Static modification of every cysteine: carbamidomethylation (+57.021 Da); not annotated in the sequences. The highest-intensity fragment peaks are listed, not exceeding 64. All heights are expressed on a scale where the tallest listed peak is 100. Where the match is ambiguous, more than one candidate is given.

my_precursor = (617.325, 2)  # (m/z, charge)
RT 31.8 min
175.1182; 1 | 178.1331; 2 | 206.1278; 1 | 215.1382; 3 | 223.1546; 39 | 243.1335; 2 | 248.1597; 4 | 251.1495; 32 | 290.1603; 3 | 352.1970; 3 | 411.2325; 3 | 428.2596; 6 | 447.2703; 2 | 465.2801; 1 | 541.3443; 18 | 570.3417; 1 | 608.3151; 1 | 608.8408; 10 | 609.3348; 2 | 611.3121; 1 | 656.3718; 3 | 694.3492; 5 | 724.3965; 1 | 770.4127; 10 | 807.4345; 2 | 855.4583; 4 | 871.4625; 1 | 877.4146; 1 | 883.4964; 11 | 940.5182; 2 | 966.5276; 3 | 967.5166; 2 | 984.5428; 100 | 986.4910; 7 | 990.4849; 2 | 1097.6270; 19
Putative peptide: RIPDELFDTK (medium)
Measured neutral mass: 1232.635 Da
Fragment ions: 248.1597 is y2 | 608.3151 is precursor-H2O²⁺ | 611.3121 is b5 | 724.3965 is b6 | 871.4625 is b7 | 986.4910 is b8

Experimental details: The sample was sourced from Saccharomyces cerevisiae. Sample conditions: strain: BY4741; material: isolated vacuoles; genotype: vps35 deletion; time: stationary phase. Enzyme used for proteolysis: trypsin. Setup: Orbitrap Eclipse, HCD.